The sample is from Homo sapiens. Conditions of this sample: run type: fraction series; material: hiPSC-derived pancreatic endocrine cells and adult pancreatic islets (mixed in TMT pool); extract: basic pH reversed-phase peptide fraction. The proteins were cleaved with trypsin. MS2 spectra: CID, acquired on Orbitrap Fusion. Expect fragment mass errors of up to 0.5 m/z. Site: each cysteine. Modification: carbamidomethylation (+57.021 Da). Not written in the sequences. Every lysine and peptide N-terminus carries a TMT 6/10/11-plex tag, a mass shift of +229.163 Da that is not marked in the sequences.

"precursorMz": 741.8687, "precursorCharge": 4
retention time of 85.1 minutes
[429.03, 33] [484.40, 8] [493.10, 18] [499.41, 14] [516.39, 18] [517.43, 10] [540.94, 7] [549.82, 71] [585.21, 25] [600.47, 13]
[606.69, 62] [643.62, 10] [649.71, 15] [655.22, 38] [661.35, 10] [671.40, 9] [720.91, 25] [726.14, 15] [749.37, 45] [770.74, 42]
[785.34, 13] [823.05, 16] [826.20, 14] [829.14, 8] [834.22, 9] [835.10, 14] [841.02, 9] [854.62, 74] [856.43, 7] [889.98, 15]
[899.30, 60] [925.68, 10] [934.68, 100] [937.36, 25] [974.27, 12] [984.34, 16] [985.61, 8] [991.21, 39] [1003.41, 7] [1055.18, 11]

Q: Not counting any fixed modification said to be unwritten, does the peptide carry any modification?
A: No, there is none to report.

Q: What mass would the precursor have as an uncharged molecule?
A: 2963.446 Da, from (m/z − 1.00728) × 4.

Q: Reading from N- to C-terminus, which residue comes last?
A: That is arginine (R).

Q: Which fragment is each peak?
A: y4 = 499.41 | y10 2+ = 606.69 | y13 2+ = 770.74 | y15 2+ = 899.30 | y16 2+ = 934.68 | y17 2+ = 991.21 | y17 3+ = 661.35 | y18 2+ = 1055.18 | b4 = 671.40 | b6 = 856.43 | b6 2+ = 429.03 | b12 2+ = 749.37 | b13 2+ = 829.14 | b16 2+ = 1003.41 | y15-H2O 2+ = 889.98 | y16-H2O 2+ = 925.68 | y5 or b3 = 600.47

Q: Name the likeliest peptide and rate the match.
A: {"LQEANAQLAEQACPHDVEMTPVQR": "99%"}

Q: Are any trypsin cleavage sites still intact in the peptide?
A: No missed sites.

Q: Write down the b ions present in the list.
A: b4, b6, b12, b13 and b16.

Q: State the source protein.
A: Lethal(2) giant larvae protein homolog 1 (LLGL1, Q15334), residues 685 to 708.

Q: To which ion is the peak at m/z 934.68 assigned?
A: Peak at m/z 934.68, assigned y16 2+: the last 16 residues (AEQACPHDVEMTPVQR), charge 2+.